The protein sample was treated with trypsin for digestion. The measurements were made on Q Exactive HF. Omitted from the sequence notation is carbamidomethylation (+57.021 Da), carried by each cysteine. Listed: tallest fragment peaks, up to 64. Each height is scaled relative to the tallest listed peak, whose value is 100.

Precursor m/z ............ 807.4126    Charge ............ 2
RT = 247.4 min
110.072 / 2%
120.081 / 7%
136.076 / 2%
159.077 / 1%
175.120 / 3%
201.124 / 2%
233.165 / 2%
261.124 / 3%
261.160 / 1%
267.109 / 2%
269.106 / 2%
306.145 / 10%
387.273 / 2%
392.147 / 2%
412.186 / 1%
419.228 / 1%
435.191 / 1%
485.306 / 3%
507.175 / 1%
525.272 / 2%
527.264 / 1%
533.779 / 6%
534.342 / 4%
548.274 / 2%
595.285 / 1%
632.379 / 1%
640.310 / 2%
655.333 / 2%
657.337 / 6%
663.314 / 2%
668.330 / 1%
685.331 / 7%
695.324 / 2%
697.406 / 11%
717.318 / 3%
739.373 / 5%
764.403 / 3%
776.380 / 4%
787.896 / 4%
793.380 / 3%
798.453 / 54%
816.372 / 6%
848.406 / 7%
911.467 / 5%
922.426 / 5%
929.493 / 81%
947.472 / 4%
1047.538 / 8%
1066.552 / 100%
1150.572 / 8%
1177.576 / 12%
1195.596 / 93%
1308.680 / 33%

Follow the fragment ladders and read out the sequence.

The precursor's neutral mass is 1612.811 Da, given m/z 807.4126 and charge 2+.

The y ions, taken from the C-terminus, build up from water plus a proton (19.018):
y1 175.120: +156.102 = R
y3 387.273: +212.153 = tentatively L/I + V, order unknown
y4 534.342: +147.069 = F
y5 697.406: +163.064 = Y
y6 798.453: +101.047 = T
y7 929.493: +131.040 = M
y8 1066.552: +137.059 = H
y9 1195.596: +129.044 = E
y10 1308.680: +113.084 = L/I
Last y ion to whole peptide (MH+): 305.14 = a gap, left open

In the b series, reading runs from the N-terminus and begins at a proton (1.007):
b2 159.077: +158.070 = tentatively A + S, or G + T, order unknown
b3 306.145: +147.068 = F
b4 419.228: +113.083 = L/I
b5 548.274: +129.046 = E
b6 685.331: +137.057 = H
b7 816.372: +131.041 = M

What the steps support is (158.070 Da)FLEHMTYF(212.153 Da)R; they leave the rest open. Each L may be isoleucine.

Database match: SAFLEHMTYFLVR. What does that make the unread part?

158.070 = SA (calculated 158.069)
212.153 = LV (calculated 212.152)
The peptide's calculated mass is 1612.807 Da.

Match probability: 99%
Matched peaks: {"110.072": "imm H", "120.081": "imm F", "136.076": "imm Y", "159.077": "b2", "175.120": "y1", "233.165": "internal-FL-28", "261.160": "internal-FL", "267.109": "internal-EH", "269.106": "internal-HM", "306.145": "b3", "387.273": "y3", "412.186": "internal-TYF", "419.228": "b4", "525.272": "y8-17^2+", "527.264": "internal-FLEH", "533.779": "y8^2+", "534.342": "y4", "548.274": "b5", "657.337": "a6", "685.331": "b6", "697.406": "y5", "798.453": "y6", "816.372": "b7", "929.493": "y7", "1066.552": "y8", "1177.576": "y9-18", "1195.596": "y9", "1308.680": "y10"}